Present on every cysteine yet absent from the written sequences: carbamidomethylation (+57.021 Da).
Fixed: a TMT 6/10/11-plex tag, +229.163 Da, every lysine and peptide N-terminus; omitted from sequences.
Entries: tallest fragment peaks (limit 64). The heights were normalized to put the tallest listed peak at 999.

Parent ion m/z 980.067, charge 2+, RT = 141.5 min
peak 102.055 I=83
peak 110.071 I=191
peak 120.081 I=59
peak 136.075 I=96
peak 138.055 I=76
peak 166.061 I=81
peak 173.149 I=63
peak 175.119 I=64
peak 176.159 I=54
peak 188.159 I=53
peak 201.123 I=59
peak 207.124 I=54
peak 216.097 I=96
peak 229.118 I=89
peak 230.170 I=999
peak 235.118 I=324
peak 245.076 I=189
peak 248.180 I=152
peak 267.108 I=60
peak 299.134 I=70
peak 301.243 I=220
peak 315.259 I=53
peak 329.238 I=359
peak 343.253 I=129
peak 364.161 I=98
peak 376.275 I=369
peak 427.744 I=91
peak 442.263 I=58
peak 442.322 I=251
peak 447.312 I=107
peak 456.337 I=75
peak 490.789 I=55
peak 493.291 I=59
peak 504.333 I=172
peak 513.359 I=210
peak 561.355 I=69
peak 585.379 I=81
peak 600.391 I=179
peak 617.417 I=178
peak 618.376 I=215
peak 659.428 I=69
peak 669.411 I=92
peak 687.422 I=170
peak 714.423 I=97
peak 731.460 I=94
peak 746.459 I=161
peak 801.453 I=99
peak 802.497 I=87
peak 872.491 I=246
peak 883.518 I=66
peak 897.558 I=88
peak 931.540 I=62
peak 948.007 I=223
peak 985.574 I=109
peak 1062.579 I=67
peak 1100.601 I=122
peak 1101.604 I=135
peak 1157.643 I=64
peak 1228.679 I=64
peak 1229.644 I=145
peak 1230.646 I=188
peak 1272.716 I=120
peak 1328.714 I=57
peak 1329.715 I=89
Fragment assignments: 376.275: y1 | 447.312: y2 | 561.355: y3 | 618.376: y4 | 731.460: y5 | 802.497: y6 | 931.540: y7 | 1062.579: y8 | 1272.716: y10 | 329.238: b1 | 442.322: b2 | 513.359: b3 | 600.391: b4 | 687.422: b5 | 897.558: b7 | 1157.643: b9 | 1228.679: b10 | 669.411: b5-H2O | 301.243: a1 | 659.428: a5 | 102.055: imm(E) | 230.170: whole tag
Best match: VLASSPIMEAIGNAK [99%]
Chemical formula: C81[13C]8H153N19[15N]2O25S
From protein: Unconventional myosin-Vb (Myo5b, P21271)
Residues: 196-210
Measured neutral mass: 1958.119 Da

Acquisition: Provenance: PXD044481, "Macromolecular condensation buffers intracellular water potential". Species of origin: Mus musculus. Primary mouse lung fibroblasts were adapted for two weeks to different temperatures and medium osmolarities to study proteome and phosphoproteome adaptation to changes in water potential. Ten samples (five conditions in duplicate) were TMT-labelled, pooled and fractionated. Enzymatic digestion was performed using trypsin. Fragmentation: HCD; instrument: Q Exactive.